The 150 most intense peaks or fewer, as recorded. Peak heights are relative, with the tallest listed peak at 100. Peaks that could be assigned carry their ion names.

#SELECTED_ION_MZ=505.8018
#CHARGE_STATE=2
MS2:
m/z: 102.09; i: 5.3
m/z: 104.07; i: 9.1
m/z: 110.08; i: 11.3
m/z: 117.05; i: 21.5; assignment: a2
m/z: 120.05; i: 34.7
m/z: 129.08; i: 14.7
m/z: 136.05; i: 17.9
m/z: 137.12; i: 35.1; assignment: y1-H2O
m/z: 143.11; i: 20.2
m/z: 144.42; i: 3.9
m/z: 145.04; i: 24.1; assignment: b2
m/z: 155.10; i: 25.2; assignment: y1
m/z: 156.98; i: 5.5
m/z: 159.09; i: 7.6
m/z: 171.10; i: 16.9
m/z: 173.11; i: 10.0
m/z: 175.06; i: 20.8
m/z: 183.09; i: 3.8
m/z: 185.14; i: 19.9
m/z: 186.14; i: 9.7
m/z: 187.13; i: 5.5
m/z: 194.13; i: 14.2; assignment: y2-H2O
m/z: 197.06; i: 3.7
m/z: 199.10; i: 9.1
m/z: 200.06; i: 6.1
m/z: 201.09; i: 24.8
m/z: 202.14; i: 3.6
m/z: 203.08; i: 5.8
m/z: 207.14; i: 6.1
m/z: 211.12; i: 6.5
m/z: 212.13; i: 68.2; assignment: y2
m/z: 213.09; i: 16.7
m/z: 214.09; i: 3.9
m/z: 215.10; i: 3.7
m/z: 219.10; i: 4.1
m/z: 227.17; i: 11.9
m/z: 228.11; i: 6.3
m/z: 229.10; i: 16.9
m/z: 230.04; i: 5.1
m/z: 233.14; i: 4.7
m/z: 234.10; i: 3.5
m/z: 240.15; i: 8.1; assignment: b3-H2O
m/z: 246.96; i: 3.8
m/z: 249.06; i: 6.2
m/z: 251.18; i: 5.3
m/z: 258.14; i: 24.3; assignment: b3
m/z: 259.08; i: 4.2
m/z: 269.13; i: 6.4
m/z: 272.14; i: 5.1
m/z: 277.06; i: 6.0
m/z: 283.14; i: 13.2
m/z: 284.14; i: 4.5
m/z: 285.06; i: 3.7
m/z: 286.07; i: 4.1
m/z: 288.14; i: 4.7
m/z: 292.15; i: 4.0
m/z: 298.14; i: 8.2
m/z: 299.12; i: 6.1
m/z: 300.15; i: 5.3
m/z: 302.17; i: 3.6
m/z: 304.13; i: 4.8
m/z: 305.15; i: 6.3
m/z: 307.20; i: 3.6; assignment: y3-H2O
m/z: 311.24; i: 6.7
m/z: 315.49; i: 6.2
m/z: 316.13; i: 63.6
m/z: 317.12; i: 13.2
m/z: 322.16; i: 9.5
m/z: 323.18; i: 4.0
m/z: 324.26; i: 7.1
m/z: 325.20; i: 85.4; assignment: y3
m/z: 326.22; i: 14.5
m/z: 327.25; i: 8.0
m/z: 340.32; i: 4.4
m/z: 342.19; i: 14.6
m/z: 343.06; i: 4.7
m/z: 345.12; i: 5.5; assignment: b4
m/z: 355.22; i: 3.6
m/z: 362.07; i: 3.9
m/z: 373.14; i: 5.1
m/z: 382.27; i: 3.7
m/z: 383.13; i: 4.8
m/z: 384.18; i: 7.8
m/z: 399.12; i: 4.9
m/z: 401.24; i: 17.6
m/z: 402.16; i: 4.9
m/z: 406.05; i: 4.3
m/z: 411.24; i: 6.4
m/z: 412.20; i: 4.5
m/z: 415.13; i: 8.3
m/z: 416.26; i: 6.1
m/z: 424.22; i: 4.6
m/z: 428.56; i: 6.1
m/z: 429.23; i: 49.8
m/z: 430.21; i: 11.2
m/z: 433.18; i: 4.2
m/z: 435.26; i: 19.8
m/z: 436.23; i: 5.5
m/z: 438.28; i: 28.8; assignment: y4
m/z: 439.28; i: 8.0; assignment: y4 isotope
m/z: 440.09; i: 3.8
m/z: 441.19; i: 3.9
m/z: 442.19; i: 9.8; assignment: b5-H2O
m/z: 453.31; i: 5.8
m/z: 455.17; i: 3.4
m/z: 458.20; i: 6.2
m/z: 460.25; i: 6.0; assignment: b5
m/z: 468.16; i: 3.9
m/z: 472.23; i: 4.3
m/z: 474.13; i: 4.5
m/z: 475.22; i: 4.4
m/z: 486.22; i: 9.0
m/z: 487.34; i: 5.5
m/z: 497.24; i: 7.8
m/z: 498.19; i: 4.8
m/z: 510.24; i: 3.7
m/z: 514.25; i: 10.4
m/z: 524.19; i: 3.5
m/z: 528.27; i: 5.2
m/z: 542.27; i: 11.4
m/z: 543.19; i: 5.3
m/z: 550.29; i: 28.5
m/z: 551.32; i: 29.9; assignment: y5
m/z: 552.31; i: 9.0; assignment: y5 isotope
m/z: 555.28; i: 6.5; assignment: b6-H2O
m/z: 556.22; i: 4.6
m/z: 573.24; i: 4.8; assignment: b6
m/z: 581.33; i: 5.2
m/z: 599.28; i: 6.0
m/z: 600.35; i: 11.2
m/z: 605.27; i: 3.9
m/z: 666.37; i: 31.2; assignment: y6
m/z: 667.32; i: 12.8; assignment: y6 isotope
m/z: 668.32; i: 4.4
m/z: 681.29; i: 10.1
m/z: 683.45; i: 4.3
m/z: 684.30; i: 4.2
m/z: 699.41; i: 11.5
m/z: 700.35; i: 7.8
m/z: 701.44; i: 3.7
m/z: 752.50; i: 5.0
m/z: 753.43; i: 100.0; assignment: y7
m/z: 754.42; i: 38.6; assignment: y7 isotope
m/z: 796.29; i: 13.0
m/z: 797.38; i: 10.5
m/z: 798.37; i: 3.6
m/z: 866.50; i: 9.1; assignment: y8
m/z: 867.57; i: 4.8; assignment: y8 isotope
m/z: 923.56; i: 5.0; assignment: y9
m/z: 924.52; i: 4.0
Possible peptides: {"SGLSDIILGK(+8.01)": "almost certain"}
Modifications: a heavy SILAC label on K10 | Formula: C38[13C]6H79N9[15N]2O15 | Theoretical neutral mass: 1009.5899 Da | Matched intensity: 37% | Backbone bonds with an ion: 9 of 9 | From protein: Epidermal growth factor receptor substrate 15-like 1 (EPS15L1, Q9UBC2) | Location: 46-55 | Organism: Homo sapiens | Measured neutral mass: 1009.589 Da

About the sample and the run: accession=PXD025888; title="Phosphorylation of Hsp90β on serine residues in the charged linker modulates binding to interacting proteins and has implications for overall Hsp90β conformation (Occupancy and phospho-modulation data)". The sample was prepared from Homo sapiens. Tandem mass spectra were obtained on Orbitrap Fusion. Fragments were measured at unit resolution, so match them within 0.5 m/z.